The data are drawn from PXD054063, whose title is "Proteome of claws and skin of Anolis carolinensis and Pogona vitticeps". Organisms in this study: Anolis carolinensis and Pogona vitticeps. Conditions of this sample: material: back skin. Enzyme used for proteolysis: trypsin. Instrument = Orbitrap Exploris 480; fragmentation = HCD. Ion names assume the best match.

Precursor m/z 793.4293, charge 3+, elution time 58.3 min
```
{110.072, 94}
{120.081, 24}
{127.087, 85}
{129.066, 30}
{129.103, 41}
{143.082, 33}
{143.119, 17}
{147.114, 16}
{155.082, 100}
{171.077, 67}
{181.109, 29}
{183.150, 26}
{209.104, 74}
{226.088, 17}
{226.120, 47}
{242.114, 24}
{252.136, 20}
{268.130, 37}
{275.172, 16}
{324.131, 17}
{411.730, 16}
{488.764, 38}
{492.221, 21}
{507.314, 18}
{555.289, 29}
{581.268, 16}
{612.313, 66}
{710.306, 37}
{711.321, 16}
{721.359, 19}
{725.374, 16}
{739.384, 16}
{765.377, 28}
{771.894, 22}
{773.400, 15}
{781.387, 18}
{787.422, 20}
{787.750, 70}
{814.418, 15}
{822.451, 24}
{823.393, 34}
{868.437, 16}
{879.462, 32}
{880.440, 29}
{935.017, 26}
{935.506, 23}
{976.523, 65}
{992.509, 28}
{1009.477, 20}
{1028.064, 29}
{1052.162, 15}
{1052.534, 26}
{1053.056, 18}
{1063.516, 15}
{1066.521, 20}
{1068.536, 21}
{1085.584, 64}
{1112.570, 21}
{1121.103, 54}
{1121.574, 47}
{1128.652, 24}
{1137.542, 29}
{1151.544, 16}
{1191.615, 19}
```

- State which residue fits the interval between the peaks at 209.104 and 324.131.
  The gap equals 115.027 and corresponds to aspartate (D), which has a residue mass of 115.027.

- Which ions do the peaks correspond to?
  147.11  y1
275.17  y2
507.31  y8++
1128.65  y9
935.02  y16++
1028.06  y18++
1085.58  y19++
1121.10  y20++
209.10  b2
324.13  b3
581.27  b6
710.31  b7
823.39  b8
1009.48  b10
1052.53  b19++
129.10  y1-H2O
1112.57  y20-NH3++
492.22  b5-H2O
181.11  a2
787.42  p-H2O+++
787.75  p-NH3+++
110.07  imm H

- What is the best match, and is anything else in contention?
  HADSVAELGEQIDNLQRVKQK - probable

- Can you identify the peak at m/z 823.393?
  Identity of m/z 823.393: b8 - the first 8 residues (HADSVAEL), charge 1+.

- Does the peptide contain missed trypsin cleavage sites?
  2 altogether: after R17 and K19.